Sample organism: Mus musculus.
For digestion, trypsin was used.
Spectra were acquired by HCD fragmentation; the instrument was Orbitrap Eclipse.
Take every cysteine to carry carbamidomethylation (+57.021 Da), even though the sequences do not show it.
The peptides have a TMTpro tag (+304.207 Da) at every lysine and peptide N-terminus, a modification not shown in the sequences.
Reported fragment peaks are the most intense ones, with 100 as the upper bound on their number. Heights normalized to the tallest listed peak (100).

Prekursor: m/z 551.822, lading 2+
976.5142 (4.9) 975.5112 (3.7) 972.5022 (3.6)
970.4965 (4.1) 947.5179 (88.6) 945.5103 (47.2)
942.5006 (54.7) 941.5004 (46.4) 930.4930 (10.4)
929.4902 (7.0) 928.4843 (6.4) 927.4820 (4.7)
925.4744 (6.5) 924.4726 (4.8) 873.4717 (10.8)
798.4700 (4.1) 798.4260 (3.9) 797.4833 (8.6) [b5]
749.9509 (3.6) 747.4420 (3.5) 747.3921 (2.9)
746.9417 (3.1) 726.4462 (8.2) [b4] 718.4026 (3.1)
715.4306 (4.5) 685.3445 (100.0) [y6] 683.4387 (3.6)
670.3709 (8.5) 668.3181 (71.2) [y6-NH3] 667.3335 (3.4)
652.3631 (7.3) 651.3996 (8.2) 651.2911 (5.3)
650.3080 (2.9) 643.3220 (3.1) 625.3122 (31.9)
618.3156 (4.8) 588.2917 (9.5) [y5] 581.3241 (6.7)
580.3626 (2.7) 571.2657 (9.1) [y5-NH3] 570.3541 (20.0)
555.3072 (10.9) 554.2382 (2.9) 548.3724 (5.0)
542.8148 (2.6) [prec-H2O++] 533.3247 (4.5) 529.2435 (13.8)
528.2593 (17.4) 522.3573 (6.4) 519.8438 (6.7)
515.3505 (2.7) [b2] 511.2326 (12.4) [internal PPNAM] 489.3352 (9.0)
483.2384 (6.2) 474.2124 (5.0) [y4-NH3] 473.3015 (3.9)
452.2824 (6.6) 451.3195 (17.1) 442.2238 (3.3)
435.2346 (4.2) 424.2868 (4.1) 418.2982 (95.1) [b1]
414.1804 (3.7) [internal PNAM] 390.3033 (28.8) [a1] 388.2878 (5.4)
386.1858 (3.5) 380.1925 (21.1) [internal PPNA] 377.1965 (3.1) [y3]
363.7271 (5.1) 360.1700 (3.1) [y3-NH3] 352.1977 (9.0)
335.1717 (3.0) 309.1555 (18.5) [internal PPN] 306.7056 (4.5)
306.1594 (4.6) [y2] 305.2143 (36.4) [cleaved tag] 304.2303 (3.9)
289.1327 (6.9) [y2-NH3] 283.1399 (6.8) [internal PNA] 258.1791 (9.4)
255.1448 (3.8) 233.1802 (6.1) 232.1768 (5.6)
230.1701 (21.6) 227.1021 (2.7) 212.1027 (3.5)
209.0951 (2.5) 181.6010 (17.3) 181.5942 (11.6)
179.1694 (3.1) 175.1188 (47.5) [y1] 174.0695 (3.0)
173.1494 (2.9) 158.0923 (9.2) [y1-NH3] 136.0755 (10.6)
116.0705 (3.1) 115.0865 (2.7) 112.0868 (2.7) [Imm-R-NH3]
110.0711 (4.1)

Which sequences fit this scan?
* LPPNAMR: very high

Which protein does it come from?
Enoyl-CoA delta isomerase 2 (Eci2, Q9WUR2), residues 337 to 343.